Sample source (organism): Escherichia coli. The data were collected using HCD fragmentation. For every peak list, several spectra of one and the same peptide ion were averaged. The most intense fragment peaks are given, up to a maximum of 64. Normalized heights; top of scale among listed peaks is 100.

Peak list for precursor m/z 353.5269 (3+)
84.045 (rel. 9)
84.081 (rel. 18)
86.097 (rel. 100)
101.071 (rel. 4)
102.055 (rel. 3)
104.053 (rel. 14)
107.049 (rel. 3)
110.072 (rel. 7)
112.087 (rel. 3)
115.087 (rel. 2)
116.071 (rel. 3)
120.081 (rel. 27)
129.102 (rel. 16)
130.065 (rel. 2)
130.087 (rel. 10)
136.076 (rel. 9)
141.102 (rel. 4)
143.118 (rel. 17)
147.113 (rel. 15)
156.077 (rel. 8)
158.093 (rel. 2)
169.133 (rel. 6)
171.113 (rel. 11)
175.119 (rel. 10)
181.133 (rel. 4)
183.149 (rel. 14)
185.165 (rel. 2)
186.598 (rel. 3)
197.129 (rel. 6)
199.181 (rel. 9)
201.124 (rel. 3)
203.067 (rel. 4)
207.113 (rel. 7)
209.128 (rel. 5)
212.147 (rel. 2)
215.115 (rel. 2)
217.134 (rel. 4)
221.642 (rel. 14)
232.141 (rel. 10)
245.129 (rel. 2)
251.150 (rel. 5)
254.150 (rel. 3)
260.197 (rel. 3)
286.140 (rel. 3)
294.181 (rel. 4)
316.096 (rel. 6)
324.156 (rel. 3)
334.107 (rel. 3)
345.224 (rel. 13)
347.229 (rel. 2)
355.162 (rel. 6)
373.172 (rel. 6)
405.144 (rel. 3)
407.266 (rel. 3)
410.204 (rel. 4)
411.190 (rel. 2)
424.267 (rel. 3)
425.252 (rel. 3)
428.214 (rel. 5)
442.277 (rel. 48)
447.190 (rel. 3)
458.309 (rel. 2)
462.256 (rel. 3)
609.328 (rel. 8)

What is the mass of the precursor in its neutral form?
(m/z − 1.00728) × 3 = 1057.559 Da.

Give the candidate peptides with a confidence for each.
AVDSMIPIGR
Conf.: 99%
Other candidates: none close

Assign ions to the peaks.
y1: 175.119
y2: 232.141
y3: 345.224
y4: 442.277
y4 2+: 221.642
b2: 171.113
b3: 286.140
b4: 373.172
y1-NH3: 158.093
y2-NH3: 215.115
y4-H2O: 424.267
y4-NH3: 425.252
b4-H2O: 355.162
a2: 143.118
int DS: 203.067
int MI-CO: 217.134
int MI: 245.129
int DSM-H2O: 316.096
int DSM: 334.107
int DSMI: 447.190
imm. L/I: 86.097
imm. M: 104.053
imm. R-NH3: 112.087

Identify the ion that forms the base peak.
The ion at m/z 86.097 is imm. L/I, corresponding to the immonium ion of leucine or isoleucine.